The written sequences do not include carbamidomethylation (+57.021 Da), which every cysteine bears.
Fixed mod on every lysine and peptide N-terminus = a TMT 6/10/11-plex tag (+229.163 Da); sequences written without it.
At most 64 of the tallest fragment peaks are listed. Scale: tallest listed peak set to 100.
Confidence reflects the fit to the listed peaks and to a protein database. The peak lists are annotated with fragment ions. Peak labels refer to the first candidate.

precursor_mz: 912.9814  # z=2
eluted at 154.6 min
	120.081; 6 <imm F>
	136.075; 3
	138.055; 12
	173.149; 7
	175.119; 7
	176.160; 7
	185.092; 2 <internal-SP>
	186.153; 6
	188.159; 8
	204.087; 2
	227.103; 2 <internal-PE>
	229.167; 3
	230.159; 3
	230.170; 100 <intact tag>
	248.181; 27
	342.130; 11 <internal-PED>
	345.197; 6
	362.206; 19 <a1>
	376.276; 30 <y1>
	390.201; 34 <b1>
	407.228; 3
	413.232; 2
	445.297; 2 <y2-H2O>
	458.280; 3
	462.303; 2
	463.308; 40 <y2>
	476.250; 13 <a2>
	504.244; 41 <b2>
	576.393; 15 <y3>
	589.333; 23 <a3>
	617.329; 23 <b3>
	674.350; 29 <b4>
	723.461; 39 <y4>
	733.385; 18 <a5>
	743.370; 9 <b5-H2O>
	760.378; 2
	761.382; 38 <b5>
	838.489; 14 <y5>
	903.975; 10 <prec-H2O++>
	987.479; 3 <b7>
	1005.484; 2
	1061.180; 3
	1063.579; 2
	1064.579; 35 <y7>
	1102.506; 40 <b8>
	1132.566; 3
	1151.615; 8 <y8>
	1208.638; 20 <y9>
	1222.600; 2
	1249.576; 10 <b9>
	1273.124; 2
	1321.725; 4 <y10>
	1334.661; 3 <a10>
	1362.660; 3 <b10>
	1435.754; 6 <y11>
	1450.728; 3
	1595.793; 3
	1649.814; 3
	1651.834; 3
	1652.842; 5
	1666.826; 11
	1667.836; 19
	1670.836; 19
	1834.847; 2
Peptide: CNLGSPEDFLSK
Reliability: 0.99
Other candidates: none close
PTMs: only the fixed ones; Chemical formula: C74[13C]8H131N17[15N]2O25S; Monoisotopic mass: 1823.9493 Da; Share of listed intensity explained: 78%; Cleavages seen: 10 of 11; From protein: ATP-dependent RNA helicase DHX29 (DHX29, Q7Z478); Position in protein: 1025-1036; Species: Homo sapiens; Stretches of unproven order: P6-E7

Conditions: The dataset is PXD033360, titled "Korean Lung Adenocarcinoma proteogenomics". Derived from Homo sapiens. Protease used: trypsin. MS/MS on Q Exactive, fragmentation by HCD.